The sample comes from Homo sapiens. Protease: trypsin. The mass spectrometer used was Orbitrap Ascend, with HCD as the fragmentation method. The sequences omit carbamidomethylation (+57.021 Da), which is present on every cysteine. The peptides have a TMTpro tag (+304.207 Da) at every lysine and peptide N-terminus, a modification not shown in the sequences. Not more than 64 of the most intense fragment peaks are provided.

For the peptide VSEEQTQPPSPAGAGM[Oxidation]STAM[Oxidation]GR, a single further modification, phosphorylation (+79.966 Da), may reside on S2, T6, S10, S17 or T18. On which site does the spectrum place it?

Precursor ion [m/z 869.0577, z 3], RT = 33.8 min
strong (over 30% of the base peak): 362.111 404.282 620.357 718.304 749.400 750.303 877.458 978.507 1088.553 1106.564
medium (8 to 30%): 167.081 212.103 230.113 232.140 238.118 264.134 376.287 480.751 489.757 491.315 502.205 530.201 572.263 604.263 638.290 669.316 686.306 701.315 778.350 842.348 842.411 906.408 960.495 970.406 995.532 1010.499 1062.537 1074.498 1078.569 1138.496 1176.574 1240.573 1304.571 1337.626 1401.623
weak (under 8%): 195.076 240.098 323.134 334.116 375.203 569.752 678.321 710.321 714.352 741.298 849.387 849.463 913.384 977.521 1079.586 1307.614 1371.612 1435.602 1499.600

The modification is on S10: VSEEQTQPPS[Phospho]PAGAGM[Oxidation]STAM[Oxidation]GR. y_15^2 at 750.303, b_6 at 978.507 and b_7 at 1106.564 will fit S10 but will not fit T6. The ion evidence from y_8 at 842.348, y_10 at 970.406 and y_12 at 1138.496 matches a modified S10 and not a modification on S17. Placement on S10 fits b_4 at 749.400, y_15^2 at 750.303 and b_7 at 1106.564; placement on S2 does not.

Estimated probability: 99%
Fragment assignments:
ion	m/z
QT-18 internal	212.103
QT internal	230.113
y_2	232.140
PPS[Phospho] internal	362.111
a_1	376.287
b_1	404.282
b_2	491.315
PPS[Phospho]PA internal	530.201
y_12^2	569.752
y_13-98^2	604.263
b_3	620.357
y_6	638.290
y_15-98^2	701.315
y_15-64^2	718.304
y_15-18^2	741.298
b_4	749.400
y_15^2	750.303
y_8-64	778.350
y_8	842.348
y_9-64	849.387
a_5	849.463
b_5	877.458
y_10-64	906.408
y_9	913.384
b_6-18	960.495
y_10	970.406
b_6	978.507
y_12-64	1074.498
a_7	1078.569
b_7-18	1088.553
b_7	1106.564
y_12	1138.496
y_14-98	1304.571
y_15-98	1401.623
y_15-64	1435.602
y_15	1499.600